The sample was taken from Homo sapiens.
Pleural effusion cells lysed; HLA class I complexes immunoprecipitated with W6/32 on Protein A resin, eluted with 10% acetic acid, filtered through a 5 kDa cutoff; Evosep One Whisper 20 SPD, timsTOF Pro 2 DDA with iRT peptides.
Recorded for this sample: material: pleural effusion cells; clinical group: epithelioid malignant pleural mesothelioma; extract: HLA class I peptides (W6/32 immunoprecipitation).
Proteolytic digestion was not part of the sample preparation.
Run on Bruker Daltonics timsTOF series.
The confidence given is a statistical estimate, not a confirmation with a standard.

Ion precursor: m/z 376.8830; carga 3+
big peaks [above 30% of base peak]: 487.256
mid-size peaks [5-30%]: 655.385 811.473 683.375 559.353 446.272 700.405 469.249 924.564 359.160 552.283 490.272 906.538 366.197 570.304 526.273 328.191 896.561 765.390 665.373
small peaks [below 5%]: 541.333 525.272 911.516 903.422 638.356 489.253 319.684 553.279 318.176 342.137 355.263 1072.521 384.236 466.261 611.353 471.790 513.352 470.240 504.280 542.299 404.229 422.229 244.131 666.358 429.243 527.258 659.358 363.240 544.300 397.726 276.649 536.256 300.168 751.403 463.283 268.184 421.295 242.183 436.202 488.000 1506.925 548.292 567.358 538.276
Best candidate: DKQPTILKW (prob. 0.90)
Modified residues: none
Monoisotopic mass: 1127.6339 Da
Error: -5.9 ppm
Matched intensity: 35%
Bonds covered: 5 of 8
Organism: Homo sapiens
Observed mass: 1127.627 Da
Annotation: a6 (655.385) | b6 (683.375) | y4 (559.353) | y3 (446.272) | b4 (469.249) | b8 (924.564) | b5-H2O (552.283) | b8-H2O (906.538) | b5 (570.304) | a8 (896.561) | b6-H2O (665.373) | b5-NH3 (553.279) | a5 (542.299) | b2 (244.131) | b6-NH3 (666.358) | y3-NH3 (429.243) | b5-H2O^2+ (276.649)